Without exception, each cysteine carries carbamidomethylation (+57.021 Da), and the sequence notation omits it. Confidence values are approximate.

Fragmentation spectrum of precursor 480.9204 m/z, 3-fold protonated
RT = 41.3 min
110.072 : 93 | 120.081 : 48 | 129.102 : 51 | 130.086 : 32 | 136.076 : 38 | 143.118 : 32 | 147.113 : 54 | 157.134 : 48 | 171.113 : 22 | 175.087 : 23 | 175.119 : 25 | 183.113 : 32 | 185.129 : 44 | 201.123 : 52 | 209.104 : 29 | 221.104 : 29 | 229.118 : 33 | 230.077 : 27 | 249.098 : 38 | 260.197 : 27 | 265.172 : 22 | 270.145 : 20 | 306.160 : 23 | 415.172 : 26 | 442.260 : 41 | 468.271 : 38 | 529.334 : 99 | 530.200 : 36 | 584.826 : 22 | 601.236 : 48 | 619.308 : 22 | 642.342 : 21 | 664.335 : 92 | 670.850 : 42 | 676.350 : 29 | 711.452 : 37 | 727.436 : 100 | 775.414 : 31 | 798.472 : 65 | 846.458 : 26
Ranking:
1) LDNYHAPTPATLK: high
Mods: none | Elemental formula: C65H101N17O20 | Precursor mass error: -1.0 ppm | Share of listed intensity explained: 58% | Cleavages seen: 8 of 12 | Observed mass: 1439.739 Da | Order not fixed by the main ion series: N3-Y4, P7-T8, P9-T11
Peaks accounted for:
  110.072 immonium H
  129.102 y1-H2O+
  130.086 y1-NH3+
  136.076 immonium Y
  147.113 y1+
  201.123 a2+
  209.104 int(HA)
  229.118 b2+
  230.077 int(DN)
  260.197 y2+
  265.172 y5++
  270.145 int(APT)
  415.172 int(NYH)
  468.271 y9++
  529.334 y5+
  530.200 int(DNYH)
  664.335 y12++
  727.436 y7+
  798.472 y8+

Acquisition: The sample under study is from Methylocystis hydrogenophila. Experimental condition: strain: SC2; material: cells. Enzymatic digestion was performed using trypsin. Mass spectrometer used: Q Exactive.